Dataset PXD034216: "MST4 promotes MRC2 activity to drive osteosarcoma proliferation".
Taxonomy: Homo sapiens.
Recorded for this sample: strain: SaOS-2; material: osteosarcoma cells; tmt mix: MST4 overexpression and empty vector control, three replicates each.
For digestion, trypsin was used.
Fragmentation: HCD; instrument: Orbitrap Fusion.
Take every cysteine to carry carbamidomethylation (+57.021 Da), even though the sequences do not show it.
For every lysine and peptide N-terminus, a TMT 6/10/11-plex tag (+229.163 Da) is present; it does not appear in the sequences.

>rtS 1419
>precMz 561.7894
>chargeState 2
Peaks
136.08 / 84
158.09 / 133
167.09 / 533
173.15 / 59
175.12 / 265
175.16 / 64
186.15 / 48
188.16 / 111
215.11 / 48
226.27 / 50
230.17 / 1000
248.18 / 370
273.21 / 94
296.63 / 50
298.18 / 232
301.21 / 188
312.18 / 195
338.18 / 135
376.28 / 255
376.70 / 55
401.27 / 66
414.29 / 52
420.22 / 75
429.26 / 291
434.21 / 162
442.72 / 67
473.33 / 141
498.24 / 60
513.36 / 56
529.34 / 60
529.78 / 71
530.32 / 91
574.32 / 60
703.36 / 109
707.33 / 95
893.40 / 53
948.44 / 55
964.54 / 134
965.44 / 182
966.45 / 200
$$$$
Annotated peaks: 158.09: y1-NH3 | 175.12: y1 | 215.11: y2-NH3 | 230.17: whole tag | 420.22: y4 | 574.32: b3 | 703.36: b4 | 707.33: y7
Leading candidate: WSAETSGR
Confidence in the match: 0.90
Molecular formula: C45[13C]4H76N13[15N]O16; Calculated monoisotopic mass: 1121.5668 Da; Error: -2.3 ppm; Cleavages seen: 4 of 7; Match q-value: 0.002; Organism: Homo sapiens; Measured neutral mass: 1121.564 Da; Order not shown by the fragments: S2-A3, T5-G7